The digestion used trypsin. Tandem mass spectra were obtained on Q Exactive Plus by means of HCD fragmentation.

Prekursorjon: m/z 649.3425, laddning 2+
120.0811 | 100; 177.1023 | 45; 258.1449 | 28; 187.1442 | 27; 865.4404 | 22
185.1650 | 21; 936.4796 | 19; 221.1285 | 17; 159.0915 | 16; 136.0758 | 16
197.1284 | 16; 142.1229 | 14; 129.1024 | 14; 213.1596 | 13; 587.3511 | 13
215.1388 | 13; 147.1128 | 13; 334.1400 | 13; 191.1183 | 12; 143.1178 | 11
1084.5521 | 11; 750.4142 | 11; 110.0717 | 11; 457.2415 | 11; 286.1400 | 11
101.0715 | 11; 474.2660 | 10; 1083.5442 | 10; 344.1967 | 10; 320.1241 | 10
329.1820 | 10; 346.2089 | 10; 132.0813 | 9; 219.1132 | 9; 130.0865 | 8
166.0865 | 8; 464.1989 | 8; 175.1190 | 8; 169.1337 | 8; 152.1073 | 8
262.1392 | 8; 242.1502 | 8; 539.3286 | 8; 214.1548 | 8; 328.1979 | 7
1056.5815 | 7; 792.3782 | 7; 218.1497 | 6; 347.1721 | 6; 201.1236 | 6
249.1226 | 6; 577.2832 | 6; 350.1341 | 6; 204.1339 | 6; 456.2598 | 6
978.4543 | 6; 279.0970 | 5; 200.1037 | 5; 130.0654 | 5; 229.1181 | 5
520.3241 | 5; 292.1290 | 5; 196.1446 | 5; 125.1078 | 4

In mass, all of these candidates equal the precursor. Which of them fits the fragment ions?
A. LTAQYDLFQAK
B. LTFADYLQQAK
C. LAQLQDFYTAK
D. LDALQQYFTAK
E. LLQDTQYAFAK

Chosen: B (LTFADYLQQAK).

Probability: 0.99
Ions assigned:
y1	147.11
y2	218.15
y3	346.21
y4	474.27
y5	587.35
y6	750.41
y7	865.44
y8	936.48
y9	1083.54
b2	215.14
y1-H2O	129.10
y1-NH3	130.09
y2-NH3	201.12
y3-H2O	328.20
y3-NH3	329.18
y4-H2O	456.26
y4-NH3	457.24
b2-H2O	197.13
b3-H2O	344.20
a2	187.14
int. FA-CO	191.12
int. QA	200.10
int. LQ-CO	214.15
int. FA	219.11
int. TF-CO	221.13
int. LQ	242.15
int. TF	249.12
int. DY	279.10
int. FAD	334.14
int. ADY	350.13
imm. Q	101.07
imm. F	120.08
imm. Y	136.08
y9+i	1084.55